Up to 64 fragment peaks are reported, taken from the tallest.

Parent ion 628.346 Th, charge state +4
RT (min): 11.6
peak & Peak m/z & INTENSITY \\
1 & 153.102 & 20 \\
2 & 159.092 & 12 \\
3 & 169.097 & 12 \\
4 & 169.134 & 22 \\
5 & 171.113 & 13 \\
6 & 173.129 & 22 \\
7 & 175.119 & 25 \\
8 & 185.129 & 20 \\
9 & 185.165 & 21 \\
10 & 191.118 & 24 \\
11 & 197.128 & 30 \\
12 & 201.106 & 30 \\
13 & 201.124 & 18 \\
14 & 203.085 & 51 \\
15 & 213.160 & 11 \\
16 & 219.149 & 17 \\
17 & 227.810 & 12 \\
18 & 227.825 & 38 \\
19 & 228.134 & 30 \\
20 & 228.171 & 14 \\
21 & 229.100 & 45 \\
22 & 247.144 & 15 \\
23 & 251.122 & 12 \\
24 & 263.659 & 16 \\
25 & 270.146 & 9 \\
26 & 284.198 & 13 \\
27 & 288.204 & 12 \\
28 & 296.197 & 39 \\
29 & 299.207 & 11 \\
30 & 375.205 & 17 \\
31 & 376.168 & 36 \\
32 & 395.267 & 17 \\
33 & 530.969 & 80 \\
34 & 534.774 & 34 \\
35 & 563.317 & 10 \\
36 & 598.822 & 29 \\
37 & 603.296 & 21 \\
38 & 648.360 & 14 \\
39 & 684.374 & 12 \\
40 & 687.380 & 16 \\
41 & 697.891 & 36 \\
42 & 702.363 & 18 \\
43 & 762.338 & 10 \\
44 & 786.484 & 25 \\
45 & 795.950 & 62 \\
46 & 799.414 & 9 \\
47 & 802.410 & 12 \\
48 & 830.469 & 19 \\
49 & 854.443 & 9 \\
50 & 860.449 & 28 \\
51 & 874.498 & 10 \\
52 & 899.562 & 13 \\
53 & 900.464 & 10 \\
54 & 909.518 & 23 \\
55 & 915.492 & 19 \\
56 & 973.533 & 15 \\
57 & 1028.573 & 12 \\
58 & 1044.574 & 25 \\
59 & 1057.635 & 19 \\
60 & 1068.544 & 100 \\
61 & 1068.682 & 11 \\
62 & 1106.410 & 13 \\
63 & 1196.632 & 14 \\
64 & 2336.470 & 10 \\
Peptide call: FAPMFVAGVPVVVKPATDSAHLTR (prob. 90%)
Mods: none
Monoisotopic mass: 2509.3515 Da
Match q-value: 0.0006
Observed mass: 2509.355 Da
Marked peaks: 175.119 y_1; 191.118 a_2; 201.106 b_2-H2O; 228.134 internal VAG; 263.659 y_4(2+); 270.146 internal PAT; 296.197 internal VPV; 375.205 internal FVAG; 376.168 internal PMF; 395.267 internal VPVV; 530.969 y_15(3+); 534.774 y_10(2+); 598.822 y_11(2+); 603.296 internal PMFVAG; 648.360 y_12(2+); 684.374 y_6; 697.891 y_13(2+); 795.950 y_15(2+); 799.414 y_7; 900.464 y_8; 909.518 y_18(2+); 1068.544 y_10; 1196.632 y_11

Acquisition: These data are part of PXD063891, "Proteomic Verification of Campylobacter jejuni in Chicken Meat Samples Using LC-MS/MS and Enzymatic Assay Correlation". Experimental condition: material: bacterial colonies isolated from retail chicken meat; medium: selective agar, microaerobic, 37 °C; extract: whole-cell lysate, in-gel trypsin digest. Peptides were generated by digestion with trypsin. Instrument for these spectra: Orbitrap Exploris 240.